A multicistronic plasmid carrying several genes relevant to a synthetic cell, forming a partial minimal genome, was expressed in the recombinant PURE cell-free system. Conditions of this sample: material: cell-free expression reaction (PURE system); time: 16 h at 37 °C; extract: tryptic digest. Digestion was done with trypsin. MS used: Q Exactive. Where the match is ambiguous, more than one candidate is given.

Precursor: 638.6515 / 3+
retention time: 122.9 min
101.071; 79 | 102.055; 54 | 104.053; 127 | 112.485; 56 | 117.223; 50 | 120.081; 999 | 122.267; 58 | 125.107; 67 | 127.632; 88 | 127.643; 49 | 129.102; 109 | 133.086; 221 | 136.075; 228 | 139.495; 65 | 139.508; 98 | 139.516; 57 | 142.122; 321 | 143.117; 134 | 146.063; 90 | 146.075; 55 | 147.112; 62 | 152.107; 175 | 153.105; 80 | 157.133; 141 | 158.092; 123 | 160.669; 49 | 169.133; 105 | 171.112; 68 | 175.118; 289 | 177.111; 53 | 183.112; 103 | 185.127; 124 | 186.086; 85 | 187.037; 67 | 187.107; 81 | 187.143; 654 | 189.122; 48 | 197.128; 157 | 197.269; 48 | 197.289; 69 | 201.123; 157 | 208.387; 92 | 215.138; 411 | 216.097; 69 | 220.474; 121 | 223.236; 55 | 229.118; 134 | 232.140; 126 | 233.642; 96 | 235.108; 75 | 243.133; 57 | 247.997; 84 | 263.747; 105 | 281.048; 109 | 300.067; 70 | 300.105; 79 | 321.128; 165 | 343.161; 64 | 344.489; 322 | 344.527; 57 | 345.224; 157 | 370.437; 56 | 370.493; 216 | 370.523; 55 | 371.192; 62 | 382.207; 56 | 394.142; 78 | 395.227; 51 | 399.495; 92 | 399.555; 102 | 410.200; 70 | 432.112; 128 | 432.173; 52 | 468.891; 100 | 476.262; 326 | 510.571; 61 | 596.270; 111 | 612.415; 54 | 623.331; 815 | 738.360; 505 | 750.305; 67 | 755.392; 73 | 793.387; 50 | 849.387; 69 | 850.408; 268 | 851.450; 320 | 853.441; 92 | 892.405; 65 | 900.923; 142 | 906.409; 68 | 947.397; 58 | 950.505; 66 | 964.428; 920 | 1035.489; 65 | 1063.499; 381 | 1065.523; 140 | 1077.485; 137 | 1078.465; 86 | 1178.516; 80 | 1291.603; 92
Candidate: LTNANVVDDVIDFMLGR plus a sodium ion in place of a proton (+21.982 Da), site not determined
How sure: 0.90
Other contenders: none in contention
Protein match: Glycine--tRNA ligase beta subunit (glyS, P67031) | Position in protein: 515-531 | Precursor neutral mass: 1912.933 Da
Annotated peaks: 104.053 -> Imm-M, 120.081 -> Imm-F, 143.117 -> int(LG-28), 158.092 -> y1-17, 171.112 -> int(LG), 175.118 -> y1, 186.086 -> int(NA), 187.143 -> a2, 197.128 -> b2-18, 201.123 -> int(ID-28), 215.138 -> b2, 216.097 -> int(TN), 229.118 -> int(ID), 232.140 -> y2, 345.224 -> y3, 382.207 -> b4-18, 394.142 -> int(DFM), 476.262 -> y4, 623.331 -> y5, 738.360 -> y6, 793.387 -> y14^2+, 850.408 -> y15^2+, 851.450 -> y7, 892.405 -> y16-17^2+, 900.923 -> y16^2+, 947.397 -> b9-17, 950.505 -> y8, 964.428 -> b9, 1063.499 -> b10, 1065.523 -> y9, 1291.603 -> b12